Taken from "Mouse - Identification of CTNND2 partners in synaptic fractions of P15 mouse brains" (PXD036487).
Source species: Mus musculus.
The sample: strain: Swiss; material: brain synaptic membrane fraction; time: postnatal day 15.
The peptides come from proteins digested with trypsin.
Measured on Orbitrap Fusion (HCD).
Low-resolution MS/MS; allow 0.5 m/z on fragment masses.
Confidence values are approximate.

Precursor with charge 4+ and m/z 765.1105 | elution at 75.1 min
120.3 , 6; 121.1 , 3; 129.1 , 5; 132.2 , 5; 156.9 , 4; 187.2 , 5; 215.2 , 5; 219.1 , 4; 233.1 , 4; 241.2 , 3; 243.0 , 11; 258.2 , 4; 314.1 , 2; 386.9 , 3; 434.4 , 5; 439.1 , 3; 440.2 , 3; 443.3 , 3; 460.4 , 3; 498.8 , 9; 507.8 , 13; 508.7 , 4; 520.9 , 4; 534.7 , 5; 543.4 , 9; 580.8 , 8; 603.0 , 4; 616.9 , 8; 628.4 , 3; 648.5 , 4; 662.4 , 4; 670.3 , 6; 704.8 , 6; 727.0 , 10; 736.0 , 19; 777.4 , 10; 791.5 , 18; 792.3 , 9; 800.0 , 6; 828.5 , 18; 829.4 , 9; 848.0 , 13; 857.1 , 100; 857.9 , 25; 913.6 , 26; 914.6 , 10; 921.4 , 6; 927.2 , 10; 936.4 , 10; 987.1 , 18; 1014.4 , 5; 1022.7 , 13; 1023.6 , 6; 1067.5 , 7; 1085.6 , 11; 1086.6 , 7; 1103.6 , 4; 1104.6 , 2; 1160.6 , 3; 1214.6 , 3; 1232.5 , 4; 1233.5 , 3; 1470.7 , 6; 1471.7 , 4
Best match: EQKAADELEAFLGGGAPGSRHPGGGDYEEL
Conf.: 0.99
PTMs: none
Precursor error: +0.6 ppm
Explained intensity: 61%
Residues whose order the peaks leave open: E1-Q2, K3-E7, G14-A16, P17-H21, P22-E29
Annotation: Imm-F = 120.3, y1 = 132.2, b2-NH3 = 241.2, y2-H2O = 243.0, b2 = 258.2, b7²⁺ = 386.9, b8²⁺ = 443.3, b9-H2O²⁺ = 498.8, b9²⁺ = 507.8, b10²⁺ = 543.4, b11²⁺ = 616.9, y14²⁺ = 736.0, y17²⁺ = 828.5, y18-H2O²⁺ = 848.0, y18²⁺ = 857.1, y19²⁺ = 913.6, y9 = 936.4, y20²⁺ = 987.1, b9 = 1014.4, y21²⁺ = 1022.7, b10-H2O = 1067.5, b10 = 1085.6, b10 isotope = 1086.6, b11-H2O = 1214.6, b11 = 1232.5, b11 isotope = 1233.5, y14 = 1470.7, y14 isotope = 1471.7